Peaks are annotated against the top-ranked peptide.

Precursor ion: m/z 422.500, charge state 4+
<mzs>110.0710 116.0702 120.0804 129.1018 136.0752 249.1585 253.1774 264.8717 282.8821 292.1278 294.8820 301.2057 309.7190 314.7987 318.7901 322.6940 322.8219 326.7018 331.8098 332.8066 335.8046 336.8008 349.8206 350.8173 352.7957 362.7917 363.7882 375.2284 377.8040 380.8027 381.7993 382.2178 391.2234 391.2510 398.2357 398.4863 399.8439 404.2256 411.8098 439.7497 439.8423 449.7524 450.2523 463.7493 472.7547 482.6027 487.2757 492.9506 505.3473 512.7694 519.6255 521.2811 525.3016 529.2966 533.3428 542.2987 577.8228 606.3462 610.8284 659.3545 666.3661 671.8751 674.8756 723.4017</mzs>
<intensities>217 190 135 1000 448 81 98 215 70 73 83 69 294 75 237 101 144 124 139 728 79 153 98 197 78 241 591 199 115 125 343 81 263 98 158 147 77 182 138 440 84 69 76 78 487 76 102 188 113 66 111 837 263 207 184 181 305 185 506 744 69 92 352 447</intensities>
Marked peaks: 116.0702 = y(1) | 375.2284 = y(6)++ | 439.7497 = y(7)++ | 521.2811 = y(8)++ | 577.8228 = y(9)++ | 659.3545 = y(10)++ | 723.4017 = y(11)++ | 482.6027 = y(11)+++ | 525.3016 = y(12)+++ | 533.3428 = b(4) | 512.7694 = y(8)-NH3++ | 505.3473 = a(4) | 110.0710 = imm(H) | 136.0752 = imm(Y)
Suggested sequence: LKKYLYEIARRHP, probability 0.99
Chemical formula: C79H127N23O18
Matched intensity: 32%
Bond coverage: 8 of 12
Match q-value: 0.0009
From protein: Albumin (ALB, P02768)
Protein positions: 159-171
Residues whose order the peaks leave open: I8-H12

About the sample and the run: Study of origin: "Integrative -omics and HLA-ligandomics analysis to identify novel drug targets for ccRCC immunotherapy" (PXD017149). organism=Homo sapiens. Recorded for this sample: material: tumor tissue; clinical group: clear cell renal cell carcinoma; extract: HLA class II peptides (Tü39 and L243 immunoprecipitation). The peptides under study were measured in the absence of a protease digestion step. Instrument and fragmentation method: LTQ Orbitrap, HCD.